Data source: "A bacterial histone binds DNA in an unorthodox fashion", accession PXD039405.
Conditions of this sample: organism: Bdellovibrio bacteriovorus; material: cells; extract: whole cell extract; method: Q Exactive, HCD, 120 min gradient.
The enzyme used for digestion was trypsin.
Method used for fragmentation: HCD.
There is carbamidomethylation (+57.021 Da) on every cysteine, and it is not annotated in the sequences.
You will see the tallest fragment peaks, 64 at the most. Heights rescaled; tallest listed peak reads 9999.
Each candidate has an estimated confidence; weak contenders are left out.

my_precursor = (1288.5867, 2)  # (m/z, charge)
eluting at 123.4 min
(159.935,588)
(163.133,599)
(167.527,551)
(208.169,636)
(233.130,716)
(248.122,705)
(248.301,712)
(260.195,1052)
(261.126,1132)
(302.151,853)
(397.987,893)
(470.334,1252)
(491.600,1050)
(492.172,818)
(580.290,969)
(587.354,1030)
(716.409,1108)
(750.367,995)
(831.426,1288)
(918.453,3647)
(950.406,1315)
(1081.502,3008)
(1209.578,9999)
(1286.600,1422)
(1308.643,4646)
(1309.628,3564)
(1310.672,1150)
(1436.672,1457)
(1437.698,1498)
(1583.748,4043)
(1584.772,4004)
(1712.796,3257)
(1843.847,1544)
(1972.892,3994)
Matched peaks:
260.195 y2
587.354 y5
831.426 y7
918.453 y8
1081.502 y9
1209.578 y11
1308.643 y12
1583.748 y14
1712.796 y15
1843.847 y16
261.126 b2
233.130 a2
Shortlist:
1. M[Oxidation]LDGTAGAMEFQVGAYSDENNVIK, 90%
Modifications: oxidation on M1; Chemical formula: C109H170N28O40S2; Mass error: +0.7 ppm; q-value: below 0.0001